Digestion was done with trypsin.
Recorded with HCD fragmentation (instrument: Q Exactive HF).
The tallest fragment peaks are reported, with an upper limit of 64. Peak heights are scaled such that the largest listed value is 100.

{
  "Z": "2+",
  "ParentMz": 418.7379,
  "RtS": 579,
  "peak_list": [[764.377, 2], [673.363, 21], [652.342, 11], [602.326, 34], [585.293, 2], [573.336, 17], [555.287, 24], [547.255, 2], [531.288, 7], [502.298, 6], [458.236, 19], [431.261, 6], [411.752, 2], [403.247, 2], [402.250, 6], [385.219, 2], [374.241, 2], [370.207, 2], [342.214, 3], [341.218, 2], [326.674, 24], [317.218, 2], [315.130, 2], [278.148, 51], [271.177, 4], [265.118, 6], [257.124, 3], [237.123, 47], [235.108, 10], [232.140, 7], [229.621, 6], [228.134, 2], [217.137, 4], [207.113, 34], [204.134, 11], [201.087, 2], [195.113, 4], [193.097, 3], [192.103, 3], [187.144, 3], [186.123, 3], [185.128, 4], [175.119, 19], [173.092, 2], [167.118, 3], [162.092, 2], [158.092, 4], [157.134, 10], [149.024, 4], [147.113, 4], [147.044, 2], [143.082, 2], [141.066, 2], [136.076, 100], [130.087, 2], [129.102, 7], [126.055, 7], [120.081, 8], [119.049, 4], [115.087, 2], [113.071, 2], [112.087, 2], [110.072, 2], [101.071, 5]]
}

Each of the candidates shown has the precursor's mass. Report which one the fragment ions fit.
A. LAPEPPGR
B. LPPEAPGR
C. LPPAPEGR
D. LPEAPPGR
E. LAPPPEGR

Choice E (LAPPPEGR).

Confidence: fairly high
What each peak is: y5^2 = 278.148, y6^2 = 326.674, y5 = 555.287, y1 = 175.119, y4 = 458.236, y6 = 652.342, a2 = 157.134, y2 = 232.140, y4^2 = 229.621, b2 = 185.128, y1-NH3 = 158.092, b2-H2O = 167.118, immonium R-NH3 = 112.087